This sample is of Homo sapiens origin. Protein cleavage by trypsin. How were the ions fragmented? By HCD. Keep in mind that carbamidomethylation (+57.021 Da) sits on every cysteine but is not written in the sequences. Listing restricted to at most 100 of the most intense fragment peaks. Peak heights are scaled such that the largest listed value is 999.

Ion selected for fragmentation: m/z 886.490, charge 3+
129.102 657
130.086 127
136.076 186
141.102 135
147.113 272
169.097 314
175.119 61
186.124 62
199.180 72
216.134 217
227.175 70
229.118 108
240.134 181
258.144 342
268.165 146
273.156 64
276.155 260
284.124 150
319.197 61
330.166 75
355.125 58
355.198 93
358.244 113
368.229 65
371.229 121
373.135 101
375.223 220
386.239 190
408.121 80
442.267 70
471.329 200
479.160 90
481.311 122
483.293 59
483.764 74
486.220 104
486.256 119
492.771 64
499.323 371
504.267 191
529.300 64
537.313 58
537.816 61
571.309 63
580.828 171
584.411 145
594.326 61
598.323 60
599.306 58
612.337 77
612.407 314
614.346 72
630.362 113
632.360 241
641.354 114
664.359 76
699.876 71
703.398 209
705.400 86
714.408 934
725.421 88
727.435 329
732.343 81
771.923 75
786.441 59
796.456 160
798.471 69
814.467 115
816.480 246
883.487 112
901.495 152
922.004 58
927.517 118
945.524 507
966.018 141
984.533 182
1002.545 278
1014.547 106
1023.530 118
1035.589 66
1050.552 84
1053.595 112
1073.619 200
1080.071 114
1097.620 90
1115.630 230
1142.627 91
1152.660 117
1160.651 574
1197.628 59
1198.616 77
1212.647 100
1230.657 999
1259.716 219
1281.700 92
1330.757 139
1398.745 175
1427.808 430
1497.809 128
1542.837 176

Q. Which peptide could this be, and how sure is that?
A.
* KGSLLIDSSTIDPAVSKELAKEVEK, firm, 99%

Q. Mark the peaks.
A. 1230.66 is b12; 714.41 is y13²⁺; 129.10 is y1-H2O; 1160.65 is y10; 945.52 is y8; 1427.81 is y13; 499.32 is b5; 258.14 is y2-H2O; 727.44 is b7; 169.10 is b2-NH3; 612.41 is b6; 1002.55 is b10; 147.11 is y1; 276.16 is y2; 816.48 is y7; 632.36 is y5; 1115.63 is b11; 375.22 is y3; 1259.72 is y11; 216.13 is int SK; 703.40 is y6; 1073.62 is y9; 471.33 is a5; 504.27 is y4; 386.24 is b4; 984.53 is b10-H2O; 1542.84 is y14; 1398.75 is b14; 580.83 is y10²⁺; 796.46 is b8-H2O; 901.50 is b9; 284.12 is int DPA; 268.17 is int PAV; 584.41 is a6; 966.02 is y18²⁺; 1330.76 is y12; 1497.81 is b15; 130.09 is y1-NH3; 481.31 is b5-H2O; 371.23 is int KEL; 486.26 is y4-H2O; 927.52 is y8-H2O; 1023.53 is y19²⁺; 814.47 is b8; 1080.07 is y20²⁺; 358.24 is a4; 630.36 is y11²⁺; 883.49 is b9-H2O; 229.12 is int ID; 1212.65 is b12-H2O; 355.20 is int PAVS; 1097.62 is b11-H2O; 705.40 is y13-H2O²⁺; 612.34 is int PAVSKE; 664.36 is b13²⁺; 330.17 is int TID; 771.92 is y14²⁺; 614.35 is y5-H2O; 199.18 is int LL-CO; 699.88 is b14²⁺; 442.27 is int KELA; 227.18 is int LL; 798.47 is y7-H2O; 368.23 is b4-H2O; 273.16 is b3; 492.77 is b10-H2O²⁺; 186.12 is b2; 537.82 is y9²⁺ M+1; 483.29 is int PAVSK; 537.31 is y9²⁺

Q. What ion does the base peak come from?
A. m/z 1230.657: b12, the first 12 residues (KGSLLIDSSTID), charge 1+.